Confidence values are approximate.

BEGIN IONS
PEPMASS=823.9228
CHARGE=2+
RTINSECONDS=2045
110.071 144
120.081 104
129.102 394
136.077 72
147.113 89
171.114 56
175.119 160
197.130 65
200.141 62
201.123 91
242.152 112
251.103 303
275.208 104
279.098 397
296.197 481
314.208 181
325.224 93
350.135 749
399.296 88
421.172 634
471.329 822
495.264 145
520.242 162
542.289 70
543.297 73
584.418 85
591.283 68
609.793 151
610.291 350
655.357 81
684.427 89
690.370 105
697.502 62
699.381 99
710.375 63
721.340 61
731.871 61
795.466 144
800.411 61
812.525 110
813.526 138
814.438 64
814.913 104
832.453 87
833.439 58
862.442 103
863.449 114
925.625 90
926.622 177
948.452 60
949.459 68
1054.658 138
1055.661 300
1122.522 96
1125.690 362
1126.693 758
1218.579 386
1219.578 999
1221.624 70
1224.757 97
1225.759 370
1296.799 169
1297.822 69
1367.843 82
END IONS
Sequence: IAGLGMDLADMERVR
ID confidence: 90%
Close rivals: none found
Modifications: none
Molecular formula: C68H119N21O22S2
Share of listed intensity explained: 11%
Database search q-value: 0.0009
Protein match: Holo-[acyl-carrier-protein] synthase (acpS, B2URE8)
Taxon: Akkermansia muciniphila
Observed mass: 1645.831 Da
Residues whose order the peaks leave open: I1-A2, L4-M6, L8-D10, M11-V14
What each peak is:
  175.12 y1
  242.15 b3
  495.26 y8²⁺
  543.30 b6
  609.79 y10-NH3²⁺
  690.37 y5
  731.87 y13²⁺
  814.91 precursor-H2O²⁺
  1218.58 y10-NH3
Further peaks fit a co-eluting peptide: DYAAVAELDIIPVKK (2+), giving y1 147.11, y2 275.21, b2 279.10, b3 350.14, b4 421.17, y4 471.33, b5 520.24, y6 697.50, y7 812.53, y9 1054.66, y10 1125.69, y11 1224.76

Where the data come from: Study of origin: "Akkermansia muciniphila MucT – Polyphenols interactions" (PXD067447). Source organism: Akkermansia muciniphila ATCC BAA-835. Recorded for this sample: strain: MucT (ATCC BAA-835); material: cells; medium: basal medium; treatment: vehicle control; time: 12 h. The digest was prepared with trypsin. The mass spectrometer used was Orbitrap Exploris 480, with HCD as the fragmentation method.